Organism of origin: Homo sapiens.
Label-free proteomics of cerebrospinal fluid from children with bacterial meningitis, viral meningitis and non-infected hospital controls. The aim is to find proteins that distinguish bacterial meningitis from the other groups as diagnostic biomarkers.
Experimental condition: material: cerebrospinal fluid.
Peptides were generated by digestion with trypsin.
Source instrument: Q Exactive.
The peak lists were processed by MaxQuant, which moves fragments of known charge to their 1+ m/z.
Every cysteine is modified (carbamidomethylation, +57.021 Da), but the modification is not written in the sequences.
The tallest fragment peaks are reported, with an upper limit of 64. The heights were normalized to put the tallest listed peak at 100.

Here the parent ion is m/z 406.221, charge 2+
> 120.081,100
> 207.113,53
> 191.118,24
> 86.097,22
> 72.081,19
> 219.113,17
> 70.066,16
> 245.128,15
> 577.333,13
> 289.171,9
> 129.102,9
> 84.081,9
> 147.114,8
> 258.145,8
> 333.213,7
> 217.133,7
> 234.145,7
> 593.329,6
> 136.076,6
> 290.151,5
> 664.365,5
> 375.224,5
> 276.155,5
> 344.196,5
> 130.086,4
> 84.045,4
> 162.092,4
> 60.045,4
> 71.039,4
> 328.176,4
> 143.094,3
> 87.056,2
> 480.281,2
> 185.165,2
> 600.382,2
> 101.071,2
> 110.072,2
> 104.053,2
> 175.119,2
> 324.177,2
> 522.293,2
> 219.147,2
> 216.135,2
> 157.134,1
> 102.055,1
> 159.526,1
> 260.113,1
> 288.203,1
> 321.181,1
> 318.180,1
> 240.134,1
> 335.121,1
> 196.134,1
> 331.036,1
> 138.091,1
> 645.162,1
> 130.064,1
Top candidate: FAAFVEK
Probability: 0.99
Runners-up: n/a
Molecular formula: C40H58N8O10; Monoisotopic mass: 810.4276 Da; Bond coverage: 6 of 6; Protein match: Albumin (ALB, P02768); Location: 575-581; Species: Homo sapiens; Measured neutral mass: 810.427 Da; Peptide ends: one end was not made by the enzyme; Stretches of unproven order: none
Assigned peaks: {"imm. F": 120.081, "a2": 191.118, "imm. V": 72.081, "b2": 219.113, "y1-18": 129.102, "imm. K-17": 84.081, "y1": 147.114, "y2-18": 258.145, "y5": 593.329, "b3": 290.151, "y6": 664.365, "y3": 375.224, "y2": 276.155, "y1-17": 130.086, "imm. E-18": 84.045, "y6-17^2": 324.177, "y4": 522.293, "imm. E": 102.055, "AFV internal": 318.180}